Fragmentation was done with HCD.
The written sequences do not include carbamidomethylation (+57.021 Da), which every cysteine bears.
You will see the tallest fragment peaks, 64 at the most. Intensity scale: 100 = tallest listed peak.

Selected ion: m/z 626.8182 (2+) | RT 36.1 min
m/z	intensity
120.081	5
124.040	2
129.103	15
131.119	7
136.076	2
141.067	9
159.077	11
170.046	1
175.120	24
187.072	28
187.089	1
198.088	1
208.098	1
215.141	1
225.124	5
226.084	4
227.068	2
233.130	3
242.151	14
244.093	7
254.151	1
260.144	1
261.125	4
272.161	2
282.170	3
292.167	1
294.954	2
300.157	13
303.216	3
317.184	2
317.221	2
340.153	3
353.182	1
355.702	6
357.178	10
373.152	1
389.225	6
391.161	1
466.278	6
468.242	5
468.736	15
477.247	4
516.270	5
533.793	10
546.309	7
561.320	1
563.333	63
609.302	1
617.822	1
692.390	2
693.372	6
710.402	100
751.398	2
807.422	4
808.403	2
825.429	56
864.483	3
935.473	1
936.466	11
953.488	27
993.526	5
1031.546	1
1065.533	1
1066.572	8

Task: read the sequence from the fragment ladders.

For precursor m/z 626.8182 and charge 2+: neutral mass 1251.622 Da.

Reading from the C-terminal end, the y series starts at water plus a proton (19.018):
y1 175.120: +156.102 = R
y2 303.216: +128.096 = K
y3 466.278: +163.062 = Y
y4 563.333: +97.055 = P
y5 710.402: +147.069 = F
y6 825.429: +115.027 = D
y7 953.488: +128.059 = Q
y8 1066.572: +113.084 = L/I
From the final y ion to the whole peptide (MH+): 186.06 = maybe A + D, or E + G; order not shown

Reading from the N-terminal end, the b series starts at a proton (1.007):
b ion 187.072: +186.065 = maybe W, or A + D, or E + G; order not shown
b ion 300.157: +113.085 = L/I

So far the sequence reads <186.065>LQDFPYKR, with masses in place of the unread parts. Leu and Ile weigh the same, so both are written L.

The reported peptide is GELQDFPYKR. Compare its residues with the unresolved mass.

The gap of 186.065 is GE, calculated 186.064.
The peptide's calculated mass is 1251.625 Da.

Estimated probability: 0.90
Ion assignments:
m/z 175.120: y1+
m/z 303.216: y2+
m/z 466.278: y3+
m/z 563.333: y4+
m/z 710.402: y5+
m/z 355.702: y5++
m/z 825.429: y6+
m/z 953.488: y7+
m/z 477.247: y7++
m/z 1066.572: y8+
m/z 533.793: y8++
m/z 187.072: b2+
m/z 300.157: b3+
m/z 546.309: y4-NH3+
m/z 693.372: y5-NH3+
m/z 807.422: y6-H2O+
m/z 808.403: y6-NH3+
m/z 935.473: y7-H2O+
m/z 936.466: y7-NH3+
m/z 468.242: y7-H2O++
m/z 468.736: y7-NH3++
m/z 159.077: a2+
m/z 272.161: a3+
m/z 617.822: prec-H2O++
m/z 233.130: int(PY-CO)
m/z 242.151: int(LQ)
m/z 244.093: int(QD)
m/z 261.125: int(PY)
m/z 292.167: int(YK)
m/z 357.178: int(LQD)
m/z 391.161: int(QDF)
m/z 120.081: imm. F
m/z 136.076: imm. Y